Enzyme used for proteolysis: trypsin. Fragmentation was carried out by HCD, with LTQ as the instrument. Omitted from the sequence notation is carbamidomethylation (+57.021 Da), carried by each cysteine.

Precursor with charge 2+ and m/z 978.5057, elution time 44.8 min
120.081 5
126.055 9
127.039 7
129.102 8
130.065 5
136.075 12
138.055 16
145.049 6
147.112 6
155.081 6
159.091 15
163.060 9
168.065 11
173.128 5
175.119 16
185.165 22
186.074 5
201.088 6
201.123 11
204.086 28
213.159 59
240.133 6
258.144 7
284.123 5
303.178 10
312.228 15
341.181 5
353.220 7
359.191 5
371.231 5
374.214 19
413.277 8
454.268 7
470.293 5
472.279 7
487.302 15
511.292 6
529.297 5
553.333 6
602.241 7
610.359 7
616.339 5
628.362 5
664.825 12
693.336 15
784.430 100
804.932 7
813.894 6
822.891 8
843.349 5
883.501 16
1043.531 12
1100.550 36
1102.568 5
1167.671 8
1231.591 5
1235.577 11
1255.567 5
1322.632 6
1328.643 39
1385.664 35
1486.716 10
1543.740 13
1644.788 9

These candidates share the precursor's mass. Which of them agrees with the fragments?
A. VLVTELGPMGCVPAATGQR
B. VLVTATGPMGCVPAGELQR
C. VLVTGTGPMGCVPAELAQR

Answer: C

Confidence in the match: secure, 99%
Peak labels:
y1+ +R 175.119
y2+ +Q 303.178
y3+ +A 374.214
y4+ +L 487.302
y5+ +E 616.339
y7+ +PA 784.430
y8+ +V 883.501
y9+ +C 1043.531
y10+ +G 1100.550
y11+ +M 1231.591
y12+ +P 1328.643
y12++ 664.825
y13+ +G 1385.664
y13++ 693.336
y14+ +T 1486.716
y15+ +G 1543.740
y16+ +T 1644.788
y16++ 822.891
b2+ +VL 213.159
b3+ +V 312.228
b4+ +T 413.277
b5+ +G 470.293
b7+ +TG 628.362
y16-H2O++ 813.894
b6-H2O+ 553.333
b7-H2O+ 610.359
a2+ 185.165
internal GP 155.081
internal VT-CO 173.128
internal AE 201.088
internal VT 201.123
internal VTG-H2O 240.133
internal VTG 258.144
internal VTGT 359.191
internal LVTG 371.231